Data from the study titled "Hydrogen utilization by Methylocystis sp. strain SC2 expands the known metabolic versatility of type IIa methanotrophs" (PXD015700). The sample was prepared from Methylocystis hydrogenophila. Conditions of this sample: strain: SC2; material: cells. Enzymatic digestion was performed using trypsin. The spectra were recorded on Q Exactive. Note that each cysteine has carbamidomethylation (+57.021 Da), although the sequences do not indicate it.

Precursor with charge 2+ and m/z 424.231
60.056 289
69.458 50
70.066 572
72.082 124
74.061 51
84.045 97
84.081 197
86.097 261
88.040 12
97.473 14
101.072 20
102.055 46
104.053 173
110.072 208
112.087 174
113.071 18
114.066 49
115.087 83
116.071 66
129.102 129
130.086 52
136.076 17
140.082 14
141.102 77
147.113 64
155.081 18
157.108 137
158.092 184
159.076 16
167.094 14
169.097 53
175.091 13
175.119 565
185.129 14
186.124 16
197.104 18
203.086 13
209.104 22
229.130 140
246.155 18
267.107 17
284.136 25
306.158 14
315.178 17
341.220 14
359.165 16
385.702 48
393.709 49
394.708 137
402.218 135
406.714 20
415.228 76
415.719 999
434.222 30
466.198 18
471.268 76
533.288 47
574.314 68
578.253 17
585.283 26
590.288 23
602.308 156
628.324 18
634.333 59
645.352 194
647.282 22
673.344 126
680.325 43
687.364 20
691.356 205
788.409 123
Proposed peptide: RGTVGMAR [0.99]
Calculated mass: 846.4494 Da | Backbone bonds with an ion: 7 of 7 | Measured neutral mass: 846.447 Da | Stretches of unproven order: none
Assignments:
72.082,immonium V
74.061,immonium T
104.053,immonium M
112.087,immonium R-NH3
157.108,y1-H2O+
158.092,y1-NH3+
159.076,int GT
175.091,int MA-CO
175.119,y1+
197.104,b2-NH3+
203.086,int MA
229.130,y2-NH3+
246.155,y2+
315.178,b3+
415.228,precursor-H2O++
415.719,precursor-NH3++
434.222,y4+
471.268,b5+
533.288,y5+
574.314,a6+
585.283,b6-NH3+
602.308,b6+
634.333,y6+
645.352,a7+
673.344,b7+
691.356,y7+